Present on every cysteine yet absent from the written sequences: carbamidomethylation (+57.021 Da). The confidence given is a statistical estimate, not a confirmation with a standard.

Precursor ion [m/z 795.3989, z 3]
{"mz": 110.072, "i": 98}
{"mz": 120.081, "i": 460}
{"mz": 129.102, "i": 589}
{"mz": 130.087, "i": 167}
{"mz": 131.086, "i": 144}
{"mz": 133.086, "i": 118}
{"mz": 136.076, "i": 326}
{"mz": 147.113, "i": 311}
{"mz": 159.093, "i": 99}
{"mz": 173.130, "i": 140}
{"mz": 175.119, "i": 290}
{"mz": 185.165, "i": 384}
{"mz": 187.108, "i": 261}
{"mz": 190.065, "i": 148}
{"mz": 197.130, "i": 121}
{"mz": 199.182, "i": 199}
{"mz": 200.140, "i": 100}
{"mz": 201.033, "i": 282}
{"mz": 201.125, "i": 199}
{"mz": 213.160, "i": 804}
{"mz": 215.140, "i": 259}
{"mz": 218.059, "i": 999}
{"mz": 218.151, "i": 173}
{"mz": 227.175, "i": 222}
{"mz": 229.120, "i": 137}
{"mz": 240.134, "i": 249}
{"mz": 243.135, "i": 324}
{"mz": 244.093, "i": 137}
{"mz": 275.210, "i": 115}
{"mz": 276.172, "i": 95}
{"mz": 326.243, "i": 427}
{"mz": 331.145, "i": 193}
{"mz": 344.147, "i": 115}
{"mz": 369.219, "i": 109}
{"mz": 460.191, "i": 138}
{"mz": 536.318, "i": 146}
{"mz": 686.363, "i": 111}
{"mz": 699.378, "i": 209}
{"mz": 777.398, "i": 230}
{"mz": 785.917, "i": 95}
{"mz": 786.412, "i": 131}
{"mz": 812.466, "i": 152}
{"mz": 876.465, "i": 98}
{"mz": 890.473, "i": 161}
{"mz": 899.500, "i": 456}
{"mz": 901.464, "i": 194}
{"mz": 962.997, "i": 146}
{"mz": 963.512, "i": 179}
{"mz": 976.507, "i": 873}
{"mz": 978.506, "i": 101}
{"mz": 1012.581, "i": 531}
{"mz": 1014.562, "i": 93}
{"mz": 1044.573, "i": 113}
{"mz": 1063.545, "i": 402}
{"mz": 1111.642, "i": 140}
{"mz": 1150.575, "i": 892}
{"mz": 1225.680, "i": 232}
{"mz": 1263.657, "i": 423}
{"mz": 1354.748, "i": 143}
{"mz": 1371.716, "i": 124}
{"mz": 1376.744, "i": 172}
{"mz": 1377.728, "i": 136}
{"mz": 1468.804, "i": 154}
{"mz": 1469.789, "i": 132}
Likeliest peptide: GCIELDDLNENVLSLYNFKK, 0.99
Modifications: only the fixed ones | Chemical formula: C105H166N26O35S | Theoretical neutral mass: 2383.1730 Da | Mass error: +0.8 ppm | Protein match: Laminin subunit alpha-3 (LAMA3, Q16787) | Residues: 2560-2579 | Organism: Homo sapiens | Observed mass: 2383.175 Da | Residues the ladder does not order: G1-C2, L5-L8, N17-F18
Annotated peaks: 147.113 -> y1, 275.210 -> y2, 536.318 -> y4, 699.378 -> y5, 812.466 -> y6, 899.500 -> y7, 1012.581 -> y8, 1111.642 -> y9, 1225.680 -> y10, 1354.748 -> y11, 1468.804 -> y12, 962.997 -> y16(2+), 218.059 -> b2, 331.145 -> b3, 460.191 -> b4, 129.102 -> y1-18, 130.087 -> y1-17, 190.065 -> a2, 344.147 -> int. LDD, 120.081 -> imm F, 136.076 -> imm Y

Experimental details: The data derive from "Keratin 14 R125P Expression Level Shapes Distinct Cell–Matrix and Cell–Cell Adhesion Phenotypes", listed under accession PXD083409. The origin of the sample is Homo sapiens. Recorded for this sample: material: integrin adhesion complexes from keratinocytes; time: 72 h culture; extract: DTBP-crosslinked integrin adhesion complex isolation, in-gel trypsin digestion. Digest: trypsin. Spectrometer: Q Exactive HF.